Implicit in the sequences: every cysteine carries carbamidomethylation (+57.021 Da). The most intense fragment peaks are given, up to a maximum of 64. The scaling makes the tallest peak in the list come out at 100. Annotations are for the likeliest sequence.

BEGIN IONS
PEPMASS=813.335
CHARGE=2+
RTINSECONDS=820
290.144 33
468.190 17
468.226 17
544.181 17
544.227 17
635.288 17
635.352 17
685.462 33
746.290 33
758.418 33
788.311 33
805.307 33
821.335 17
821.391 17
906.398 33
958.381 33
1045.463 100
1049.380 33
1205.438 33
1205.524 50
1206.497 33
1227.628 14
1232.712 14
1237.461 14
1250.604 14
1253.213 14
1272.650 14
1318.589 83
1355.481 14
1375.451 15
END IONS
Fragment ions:
mz,ion
290.144,y2
1045.463,y9
1318.589,y11
805.307,b6
1049.380,b8
Assignment: FCLCSHEDVTSDR
Est. probability: 0.90
PTMs: only the fixed ones; Molecular formula: C65H100N20O25S2; Theoretical neutral mass: 1624.6610 Da; Intensity explained: 33%; Bonds covered: 5 of 12; Neutral mass: 1624.655 Da; Order not shown by the fragments: F1-C2, L3-C4, S5-H6, E7-D8, V9-S11, D12-R13

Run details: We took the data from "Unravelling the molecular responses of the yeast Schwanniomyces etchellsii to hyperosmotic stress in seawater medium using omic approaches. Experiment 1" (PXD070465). Experimental condition: organism: Schwanniomyces etchellsii; strain: CECT 11406; material: yeast cells. The sample was digested using trypsin. Acquired on TripleTOF 6600+.